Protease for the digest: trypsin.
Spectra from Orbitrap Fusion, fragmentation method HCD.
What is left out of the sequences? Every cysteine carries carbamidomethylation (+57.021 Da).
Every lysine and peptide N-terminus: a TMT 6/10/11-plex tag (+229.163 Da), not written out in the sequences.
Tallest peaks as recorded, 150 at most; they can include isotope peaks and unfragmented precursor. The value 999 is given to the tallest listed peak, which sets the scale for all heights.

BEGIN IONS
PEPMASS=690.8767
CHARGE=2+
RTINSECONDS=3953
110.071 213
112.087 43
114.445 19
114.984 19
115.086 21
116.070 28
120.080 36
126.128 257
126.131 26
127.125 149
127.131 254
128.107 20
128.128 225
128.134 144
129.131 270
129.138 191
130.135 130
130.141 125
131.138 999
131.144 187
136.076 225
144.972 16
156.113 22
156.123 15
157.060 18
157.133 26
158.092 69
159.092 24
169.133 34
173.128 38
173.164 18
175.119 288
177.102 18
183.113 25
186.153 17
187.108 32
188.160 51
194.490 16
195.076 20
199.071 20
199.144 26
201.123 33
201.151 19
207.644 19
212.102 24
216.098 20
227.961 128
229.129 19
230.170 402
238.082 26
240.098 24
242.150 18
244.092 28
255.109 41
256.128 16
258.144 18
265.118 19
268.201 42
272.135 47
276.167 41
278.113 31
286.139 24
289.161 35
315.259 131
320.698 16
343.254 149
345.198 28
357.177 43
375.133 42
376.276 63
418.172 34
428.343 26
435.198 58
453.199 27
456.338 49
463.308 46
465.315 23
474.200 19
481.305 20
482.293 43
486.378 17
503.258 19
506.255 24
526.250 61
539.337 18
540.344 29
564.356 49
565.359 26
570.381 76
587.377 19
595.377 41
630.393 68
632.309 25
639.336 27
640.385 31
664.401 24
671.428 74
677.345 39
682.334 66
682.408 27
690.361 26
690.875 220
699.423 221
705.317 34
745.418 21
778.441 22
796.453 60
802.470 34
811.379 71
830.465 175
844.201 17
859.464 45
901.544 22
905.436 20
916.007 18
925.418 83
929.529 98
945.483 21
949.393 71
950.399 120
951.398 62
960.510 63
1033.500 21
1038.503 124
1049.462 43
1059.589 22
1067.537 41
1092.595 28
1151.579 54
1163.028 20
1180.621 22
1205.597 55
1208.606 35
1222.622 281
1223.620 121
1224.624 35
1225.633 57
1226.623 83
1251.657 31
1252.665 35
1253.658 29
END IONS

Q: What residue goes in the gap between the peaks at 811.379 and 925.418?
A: Gap: 114.039 | Match: asparagine (N) | Residue mass: 114.043

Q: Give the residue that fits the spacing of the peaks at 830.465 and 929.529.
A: They sit 99.064 apart, and that matches valine (V) (residue mass 99.068).

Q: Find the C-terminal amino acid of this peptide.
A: Arginine (R).

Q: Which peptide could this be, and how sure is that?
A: LINEMVYNR (0.99)

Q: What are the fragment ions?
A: 112.087 (immonium R-17), 126.128 (tag reporter), 126.131 (tag reporter), 127.125 (tag reporter), 127.131 (tag reporter), 128.128 (tag reporter), 128.134 (tag reporter), 129.131 (tag reporter), 129.138 (tag reporter), 130.135 (tag reporter), 130.141 (tag reporter), 131.138 (tag reporter), 131.144 (tag reporter), 136.076 (immonium Y), 158.092 (y1-17), 175.119 (y1), 230.170 (intact tag), 272.135 (y2-17), 289.161 (y2), 315.259 (a1), 343.254 (b1), 357.177 (internal INE), 375.133 (internal NEM), 428.343 (a2), 435.198 (y3-17), 456.338 (b2), 474.200 (internal NEMV), 570.381 (b3), 671.428 (a4), 682.334 (y5), 690.875 (precursor^2+), 699.423 (b4), 802.470 (a5), 811.379 (y6), 830.465 (b5), 925.418 (y7), 929.529 (b6), 1038.503 (y8), 1092.595 (b7)

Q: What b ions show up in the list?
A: b1, b2, b3, b4, b5, b6 and b7.